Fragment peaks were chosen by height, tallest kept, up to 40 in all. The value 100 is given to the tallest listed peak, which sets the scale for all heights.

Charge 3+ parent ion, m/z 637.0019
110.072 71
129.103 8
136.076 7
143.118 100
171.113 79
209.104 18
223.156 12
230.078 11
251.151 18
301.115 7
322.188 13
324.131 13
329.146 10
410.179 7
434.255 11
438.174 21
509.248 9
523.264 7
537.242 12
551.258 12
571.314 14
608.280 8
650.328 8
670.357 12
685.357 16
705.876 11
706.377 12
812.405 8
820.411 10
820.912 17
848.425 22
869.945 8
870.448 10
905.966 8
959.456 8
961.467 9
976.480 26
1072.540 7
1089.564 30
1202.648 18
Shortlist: {"VAVNDAHLLQYNHRMK": "secure"}
Theoretical neutral mass: 1907.9788 Da
Explained intensity: 88%
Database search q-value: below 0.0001
Observed mass: 1907.984 Da
Stretches of unproven order: V1-A2, N4-D5, R14-K16
Fragment assignments:
ion	m/z
immonium H	110.072
y1-H2O	129.103
immonium Y	136.076
a2	143.118
b2	171.113
AH internal	209.104
HL-CO internal	223.156
ND internal	230.078
HL internal	251.151
NDA internal	301.115
AHL internal	322.188
DAH internal	324.131
VND internal	329.146
y3	434.255
NDAH internal	438.174
y4	571.314
y10(2+)	670.357
y5	685.357
y11(2+)	705.876
y11(2+) 13C	706.377
y13(2+)	820.411
y13(2+) 13C	820.912
y6	848.425
y14(2+)	869.945
y14(2+) 13C	870.448
y7-NH3	959.456
y7	976.480
y8-NH3	1072.540
y8	1089.564
y9	1202.648

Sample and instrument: Organism of origin: Mus musculus. Conditions of this sample: fraction: SAX fraction pH 11. Digestion enzyme: trypsin. MS/MS fragmentation: HCD.